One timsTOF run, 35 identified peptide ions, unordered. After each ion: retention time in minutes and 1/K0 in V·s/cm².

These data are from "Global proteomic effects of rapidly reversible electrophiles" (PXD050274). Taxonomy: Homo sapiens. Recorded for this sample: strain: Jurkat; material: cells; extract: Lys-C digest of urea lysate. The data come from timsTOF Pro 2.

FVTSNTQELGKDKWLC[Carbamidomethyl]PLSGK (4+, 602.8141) RT 32.6 min; 1/K0 = 0.880
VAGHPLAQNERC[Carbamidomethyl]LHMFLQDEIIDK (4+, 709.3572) RT 34.6 min; 1/K0 = 0.907
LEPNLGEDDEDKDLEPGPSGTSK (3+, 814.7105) RT 26.9 min; 1/K0 = 0.916
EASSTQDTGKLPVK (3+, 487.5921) RT 18.9 min; 1/K0 = 0.824
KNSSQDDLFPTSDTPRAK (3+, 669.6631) RT 23.2 min; 1/K0 = 0.888
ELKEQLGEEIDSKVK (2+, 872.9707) RT 26.5 min; 1/K0 = 1.112
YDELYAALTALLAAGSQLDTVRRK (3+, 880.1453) RT 54.9 min; 1/K0 = 1.061
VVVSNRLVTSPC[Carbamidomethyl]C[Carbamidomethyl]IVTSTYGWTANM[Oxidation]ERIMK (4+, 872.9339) RT 40.3 min; 1/K0 = 1.039
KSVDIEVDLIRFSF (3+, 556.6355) RT 46.0 min; 1/K0 = 0.767
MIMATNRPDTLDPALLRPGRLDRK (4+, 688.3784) RT 30.7 min; 1/K0 = 0.905
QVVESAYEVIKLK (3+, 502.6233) RT 32.4 min; 1/K0 = 0.808
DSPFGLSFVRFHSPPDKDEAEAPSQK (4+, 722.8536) RT 34.8 min; 1/K0 = 0.959
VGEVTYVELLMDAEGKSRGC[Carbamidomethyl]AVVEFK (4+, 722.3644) RT 42.9 min; 1/K0 = 0.912
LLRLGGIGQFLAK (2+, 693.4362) RT 39.2 min; 1/K0 = 1.004
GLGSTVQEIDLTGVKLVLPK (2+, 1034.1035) RT 43.2 min; 1/K0 = 1.256
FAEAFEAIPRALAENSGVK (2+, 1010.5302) RT 40.1 min; 1/K0 = 1.220
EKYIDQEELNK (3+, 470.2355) RT 21.2 min; 1/K0 = 0.753
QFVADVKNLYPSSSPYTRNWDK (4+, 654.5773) RT 34.0 min; 1/K0 = 0.880
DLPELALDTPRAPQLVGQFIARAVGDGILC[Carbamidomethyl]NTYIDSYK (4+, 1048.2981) RT 56.5 min; 1/K0 = 1.186
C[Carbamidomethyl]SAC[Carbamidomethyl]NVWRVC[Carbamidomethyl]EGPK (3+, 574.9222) RT 25.5 min; 1/K0 = 0.842
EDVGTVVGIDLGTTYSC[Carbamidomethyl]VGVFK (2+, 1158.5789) RT 45.2 min; 1/K0 = 1.259
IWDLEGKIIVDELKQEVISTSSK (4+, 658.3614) RT 45.8 min; 1/K0 = 0.852
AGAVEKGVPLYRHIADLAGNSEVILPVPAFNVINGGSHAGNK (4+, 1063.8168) RT 42.8 min; 1/K0 = 1.195
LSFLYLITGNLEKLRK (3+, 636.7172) RT 47.4 min; 1/K0 = 0.875
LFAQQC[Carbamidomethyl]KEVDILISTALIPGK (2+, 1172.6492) RT 46.0 min; 1/K0 = 1.260
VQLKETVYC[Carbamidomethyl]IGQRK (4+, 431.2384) RT 24.7 min; 1/K0 = 0.742
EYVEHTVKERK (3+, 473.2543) RT 12.7 min; 1/K0 = 0.722
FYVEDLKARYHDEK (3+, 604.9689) RT 24.5 min; 1/K0 = 0.865
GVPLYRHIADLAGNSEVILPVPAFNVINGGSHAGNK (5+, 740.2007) RT 43.8 min; 1/K0 = 1.001
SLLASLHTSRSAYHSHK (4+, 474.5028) RT 20.1 min; 1/K0 = 0.777
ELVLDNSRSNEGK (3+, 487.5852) RT 20.0 min; 1/K0 = 0.785
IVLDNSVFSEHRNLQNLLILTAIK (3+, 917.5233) RT 45.4 min; 1/K0 = 1.075
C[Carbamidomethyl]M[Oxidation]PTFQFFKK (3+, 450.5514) RT 31.2 min; 1/K0 = 0.725
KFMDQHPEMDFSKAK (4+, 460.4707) RT 24.2 min; 1/K0 = 0.781
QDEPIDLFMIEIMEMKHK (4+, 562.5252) RT 47.4 min; 1/K0 = 0.787